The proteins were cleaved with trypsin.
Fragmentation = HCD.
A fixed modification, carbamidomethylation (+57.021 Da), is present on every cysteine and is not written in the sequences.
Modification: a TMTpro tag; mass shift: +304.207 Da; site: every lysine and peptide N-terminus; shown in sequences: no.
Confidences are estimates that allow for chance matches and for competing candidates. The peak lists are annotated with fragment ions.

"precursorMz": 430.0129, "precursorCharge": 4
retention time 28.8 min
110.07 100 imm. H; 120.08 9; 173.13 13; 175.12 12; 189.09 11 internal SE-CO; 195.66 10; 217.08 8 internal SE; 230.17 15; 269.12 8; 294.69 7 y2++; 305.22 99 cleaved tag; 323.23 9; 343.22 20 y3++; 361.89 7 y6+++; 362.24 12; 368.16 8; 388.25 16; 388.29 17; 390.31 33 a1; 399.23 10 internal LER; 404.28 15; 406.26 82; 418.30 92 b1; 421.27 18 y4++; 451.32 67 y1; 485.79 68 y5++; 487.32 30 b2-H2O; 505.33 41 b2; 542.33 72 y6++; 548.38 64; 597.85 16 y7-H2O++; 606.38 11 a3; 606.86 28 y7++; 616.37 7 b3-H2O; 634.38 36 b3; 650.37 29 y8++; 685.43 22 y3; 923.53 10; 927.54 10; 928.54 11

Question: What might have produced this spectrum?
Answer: LSELERPHK - 99%

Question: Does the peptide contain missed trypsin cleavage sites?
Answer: None present.

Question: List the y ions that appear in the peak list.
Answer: y1, y2, y3, y4, y5, y6, y7 and y8.

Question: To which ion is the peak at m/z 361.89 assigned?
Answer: The peak at m/z 361.89 is assigned to y6+++, which represents the last 6 residues (LERPHK), charge 3+.

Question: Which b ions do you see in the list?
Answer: b1, b2 and b3.